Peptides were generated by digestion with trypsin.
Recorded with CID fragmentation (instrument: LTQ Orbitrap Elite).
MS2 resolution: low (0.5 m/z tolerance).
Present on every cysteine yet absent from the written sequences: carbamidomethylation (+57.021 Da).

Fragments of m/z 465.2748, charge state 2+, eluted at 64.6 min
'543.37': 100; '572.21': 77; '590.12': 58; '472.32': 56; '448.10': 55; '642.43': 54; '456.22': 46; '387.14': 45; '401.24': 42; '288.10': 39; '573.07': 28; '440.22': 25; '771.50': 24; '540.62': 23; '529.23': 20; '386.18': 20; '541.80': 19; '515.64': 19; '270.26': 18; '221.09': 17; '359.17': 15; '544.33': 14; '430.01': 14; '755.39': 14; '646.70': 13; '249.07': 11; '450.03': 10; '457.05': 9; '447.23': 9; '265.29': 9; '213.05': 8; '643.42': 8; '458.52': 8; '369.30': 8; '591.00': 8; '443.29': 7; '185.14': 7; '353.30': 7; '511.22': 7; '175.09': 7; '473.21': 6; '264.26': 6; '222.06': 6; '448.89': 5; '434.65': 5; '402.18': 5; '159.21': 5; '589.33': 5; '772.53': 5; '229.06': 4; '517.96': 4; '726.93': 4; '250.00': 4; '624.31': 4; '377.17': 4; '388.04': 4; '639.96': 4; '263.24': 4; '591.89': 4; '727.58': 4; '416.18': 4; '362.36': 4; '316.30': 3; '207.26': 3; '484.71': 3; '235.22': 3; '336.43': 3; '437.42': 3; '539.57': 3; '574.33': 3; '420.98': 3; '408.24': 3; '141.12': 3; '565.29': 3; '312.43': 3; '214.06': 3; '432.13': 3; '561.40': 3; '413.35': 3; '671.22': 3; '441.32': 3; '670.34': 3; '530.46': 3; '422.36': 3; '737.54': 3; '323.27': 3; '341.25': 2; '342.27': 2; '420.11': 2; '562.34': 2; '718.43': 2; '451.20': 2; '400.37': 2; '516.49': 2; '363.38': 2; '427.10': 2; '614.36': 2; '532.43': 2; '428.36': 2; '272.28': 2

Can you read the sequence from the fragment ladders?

The precursor's neutral mass is 928.535 Da, given m/z 465.2748 and charge 2+.

y series, read from the C-terminus, beginning at water plus a proton (19.018):
y1 175.09: +156.07 = R
y3 401.24: +226.15 = a gap, perhaps E + P, or L/I + L/I
y4 472.32: +71.08 = A
y5 543.37: +71.05 = A
y6 642.43: +99.06 = V
y7 771.50: +129.07 = E
Subtract the last y ion from the whole peptide (MH+): 158.04 = a gap, perhaps A + S, or G + T

b-ion ladder, read starting at the N-terminus, from a single proton (1.007):
b? 387.14: +386.13 = an open gap
b? 529.23: +142.09 = maybe A + A
b? 755.39: +226.16 = a gap, perhaps E + P, or L/I + L/I
How far from the last b ion to MH+ minus water? 156.14 = R

Together the steps give [gap 158.04]EVAA[gap 226.16]R, with each open stretch written as its mass.

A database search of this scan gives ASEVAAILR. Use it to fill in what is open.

- AS: calculated 158.069, observed 158.04
- IL: calculated 226.168, observed 226.16
Total: 928.534 Da calculated, 928.535 Da from the precursor.

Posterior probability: 99%
Peak annotations:
y1 +R: 175.09
y3 +IL: 401.24
y4 +A: 472.32
y5 +A: 543.37
y6 +V: 642.43
y7 +E: 771.50
y7²⁺: 386.18
y8²⁺ +S: 430.01
b4: 387.14
b6 +AA: 529.23
b8 +IL: 755.39
b2-H2O: 141.12
b5-H2O: 440.22
b6-H2O: 511.22
a4: 359.17
b3 or y2: 288.10
parent-H2O²⁺: 456.22
b4 iso1: 388.04
y3 iso1: 402.18
b5-H2O iso1: 441.32
y4 iso1: 473.21
y5 iso1: 544.33
y6 iso1: 643.42
y7 iso1: 772.53